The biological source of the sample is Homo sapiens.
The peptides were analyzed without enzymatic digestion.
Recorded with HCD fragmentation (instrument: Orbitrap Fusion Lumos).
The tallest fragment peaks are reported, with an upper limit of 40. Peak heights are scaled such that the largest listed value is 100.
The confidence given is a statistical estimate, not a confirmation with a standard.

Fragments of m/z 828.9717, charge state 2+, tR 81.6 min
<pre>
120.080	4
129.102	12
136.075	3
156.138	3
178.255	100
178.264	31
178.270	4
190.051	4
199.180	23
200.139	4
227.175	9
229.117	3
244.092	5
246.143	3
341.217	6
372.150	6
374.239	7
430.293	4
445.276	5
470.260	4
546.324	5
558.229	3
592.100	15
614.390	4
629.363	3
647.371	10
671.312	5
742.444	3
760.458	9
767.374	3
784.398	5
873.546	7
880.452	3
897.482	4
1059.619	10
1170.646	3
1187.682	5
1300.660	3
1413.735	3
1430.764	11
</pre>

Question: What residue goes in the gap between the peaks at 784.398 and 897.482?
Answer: The match is leucine or isoleucine (L/I): gap 113.084, residue mass 113.084.

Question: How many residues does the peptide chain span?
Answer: 14 residues long.

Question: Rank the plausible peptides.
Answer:
#1 LINEQWLLTTAKNL (prob. 99%)

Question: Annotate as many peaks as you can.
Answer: 199.18 [a2]; 200.14 [int. AK]; 227.18 [b2]; 229.12 [y2-NH3]; 244.09 [int. NE]; 246.14 [y2]; 341.22 [b3]; 372.15 [int. NEQ]; 374.24 [y3]; 445.28 [y4]; 470.26 [b4]; 546.32 [y5]; 558.23 [int. NEQW]; 629.36 [y6-H2O]; 647.37 [y6]; 742.44 [y7-H2O]; 760.46 [y7]; 767.37 [b6-NH3]; 784.40 [b6]; 873.55 [y8]; 880.45 [b7-NH3]; 897.48 [b7]; 1059.62 [y9]; 1170.65 [y10-NH3]; 1187.68 [y10]; 1413.74 [y12-NH3]; 1430.76 [y12]

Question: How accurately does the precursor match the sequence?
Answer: The calculated m/z is 828.9696, so the error is +2.5 ppm.

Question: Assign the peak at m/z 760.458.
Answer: You are looking at y7 at m/z 760.458, which corresponds to the last 7 residues (LTTAKNL), charge 1+.

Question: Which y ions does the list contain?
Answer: y2, y3, y4, y5, y6, y7, y8, y9, y10 and y12.

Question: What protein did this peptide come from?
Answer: Haptoglobin (HP, P00738), residues 191 to 204 (not unique: other genes encoding it, 1).